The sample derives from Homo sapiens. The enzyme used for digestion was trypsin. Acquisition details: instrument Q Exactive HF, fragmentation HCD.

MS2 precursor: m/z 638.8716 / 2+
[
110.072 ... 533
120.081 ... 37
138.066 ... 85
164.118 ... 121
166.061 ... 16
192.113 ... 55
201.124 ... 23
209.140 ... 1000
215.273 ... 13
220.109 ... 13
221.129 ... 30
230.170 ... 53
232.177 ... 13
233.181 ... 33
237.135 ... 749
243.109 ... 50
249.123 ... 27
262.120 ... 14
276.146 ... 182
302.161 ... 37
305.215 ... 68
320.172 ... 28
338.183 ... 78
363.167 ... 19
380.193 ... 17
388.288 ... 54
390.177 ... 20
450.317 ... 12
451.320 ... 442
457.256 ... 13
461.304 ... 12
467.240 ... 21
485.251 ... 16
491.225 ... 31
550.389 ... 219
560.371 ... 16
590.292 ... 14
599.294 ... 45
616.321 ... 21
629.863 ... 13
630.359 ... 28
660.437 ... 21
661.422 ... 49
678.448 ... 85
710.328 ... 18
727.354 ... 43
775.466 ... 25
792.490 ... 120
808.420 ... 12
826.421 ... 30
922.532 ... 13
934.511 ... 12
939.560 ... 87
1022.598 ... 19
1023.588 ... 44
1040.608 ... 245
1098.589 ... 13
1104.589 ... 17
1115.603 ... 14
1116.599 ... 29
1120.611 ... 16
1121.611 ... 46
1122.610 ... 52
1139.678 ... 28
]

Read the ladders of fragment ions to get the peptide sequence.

The precursor ion (m/z 638.8716, charge 2+) has a neutral mass of 1275.729 Da.

The y ions, taken from the C-terminus, build up from water plus a proton (19.018):
y1 451.320: +432.302 = K(+304.21)
y2 550.389: +99.069 = V
y3 678.448: +128.059 = Q
y4 792.490: +114.042 = N
y5 939.560: +147.070 = F
y6 1040.608: +101.048 = T
y7 1139.678: +99.070 = V
Gap between the last y ion and the whole peptide (MH+): 137.06 = H

b series, read from the N-terminus, beginning at a proton (1.007):
b2 237.135: +236.128 = a gap, perhaps H + V
b3 338.183: +101.048 = T
b4 485.251: +147.068 = F
b5 599.294: +114.043 = N
b6 727.354: +128.060 = Q
b7 826.421: +99.067 = V
Step from the final b ion to the whole peptide (MH+ - H2O): 432.30 = K(+304.21)

We match the spectrum to HVTFNQVK(+304.21), calculated mass 1275.726 Da.

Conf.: 99%
Peak assignments: y1 (451.32); y2 (550.39); y3 (678.45); y4 (792.49); y5 (939.56); y6 (1040.61); y7 (1139.68); b2 (237.14); b3 (338.18); b4 (485.25); b5 (599.29); b6 (727.35); b7 (826.42); y3-H2O (660.44); y3-NH3 (661.42); y4-NH3 (775.47); y5-NH3 (922.53); y6-H2O (1022.60); y6-NH3 (1023.59); b3-H2O (320.17); b4-H2O (467.24); b6-NH3 (710.33); a2 (209.14); a4 (457.26); p-H2O(2+) (629.86); p-NH3(2+) (630.36); internal-VT (201.12); internal-TF-CO (221.13); internal-NQ (243.11); internal-TF (249.12); internal-FN (262.12); internal-TFN (363.17); internal-FNQ (390.18); internal-TFNQ (491.23); immonium H (110.07); immonium F (120.08); intact tag (305.22)